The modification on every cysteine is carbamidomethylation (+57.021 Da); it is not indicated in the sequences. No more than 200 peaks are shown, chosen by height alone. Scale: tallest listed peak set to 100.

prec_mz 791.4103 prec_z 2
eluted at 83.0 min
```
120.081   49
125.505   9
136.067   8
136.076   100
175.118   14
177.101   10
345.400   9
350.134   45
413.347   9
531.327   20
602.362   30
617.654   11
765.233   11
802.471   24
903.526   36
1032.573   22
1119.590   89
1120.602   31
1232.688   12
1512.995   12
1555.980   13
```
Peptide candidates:
1. DAYISETSIAGSVLR | firm, 99%
Mods: none
Molecular formula: C68H112N18O25
Calculated mass: 1580.8046 Da
Precursor error: +0.9 ppm
Share of listed intensity explained: 75%
Bond coverage: 8 of 14
Protein match: Coagulation factor XIII B chain (F13b, Q07968)
Species: Mus musculus
Measured neutral mass: 1580.806 Da
Order taken from the database: D1-Y3, S8-I9, G11-L14
Fragment assignments: 136.076 [Y immonium], 175.118 [y1], 350.134 [b3], 531.327 [y5], 602.362 [y6], 802.471 [y8], 903.526 [y9], 1032.573 [y10], 1119.590 [y11], 1120.602 [y11 iso1], 1232.688 [y12]

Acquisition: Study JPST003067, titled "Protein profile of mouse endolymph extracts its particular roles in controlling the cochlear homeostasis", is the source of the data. Material from Mus musculus was analysed. Sample conditions: strain: C57BL/6J. The peptides result from digestion with trypsin. The instrument used was Q Exactive.